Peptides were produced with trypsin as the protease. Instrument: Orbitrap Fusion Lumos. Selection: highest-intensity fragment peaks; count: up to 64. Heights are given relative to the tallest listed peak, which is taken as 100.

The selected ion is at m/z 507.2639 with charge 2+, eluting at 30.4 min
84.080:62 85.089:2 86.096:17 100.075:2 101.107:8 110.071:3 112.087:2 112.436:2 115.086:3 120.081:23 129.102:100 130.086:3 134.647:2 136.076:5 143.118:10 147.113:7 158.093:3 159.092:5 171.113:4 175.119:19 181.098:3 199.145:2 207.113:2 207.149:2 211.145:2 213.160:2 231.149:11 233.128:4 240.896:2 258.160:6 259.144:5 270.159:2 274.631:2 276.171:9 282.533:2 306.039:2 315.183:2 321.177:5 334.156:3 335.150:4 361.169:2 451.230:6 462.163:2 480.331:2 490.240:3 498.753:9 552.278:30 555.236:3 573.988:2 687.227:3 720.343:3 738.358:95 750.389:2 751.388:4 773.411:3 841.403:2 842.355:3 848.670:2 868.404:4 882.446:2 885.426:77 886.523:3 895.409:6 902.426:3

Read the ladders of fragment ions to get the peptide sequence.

The neutral mass is 1012.513 Da for the 2+ precursor at m/z 507.2639.

Starting from water plus a proton (19.018), the y series reads from the C-terminus:
y1 175.119: +156.101 = R
y3 451.230: +276.111 = a mass that would fit E + F
y4 552.278: +101.048 = T
y5 738.358: +186.080 = W
y6 885.426: +147.068 = F
Mass difference, last y ion to MH+: 128.09 = K

From these steps alone: KFWT[276.111 Da]R.

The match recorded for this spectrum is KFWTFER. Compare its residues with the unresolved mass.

FE accounts for the 276.111 gap (calc. 276.111).
The whole peptide comes to 1012.513 Da, against 1012.513 measured.

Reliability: near certain, 99%
Peak annotations:
84.080 immonium K-17
101.107 a1
112.087 immonium R-17
120.081 immonium F
158.093 y1-17
159.092 immonium W
175.119 y1
258.160 b2-18
259.144 b2-17
276.171 b2
334.156 int FW
361.169 y5-17^2
451.230 y3
498.753 p-17^2
552.278 y4
720.343 y5-18
738.358 y5
868.404 y6-17
885.426 y6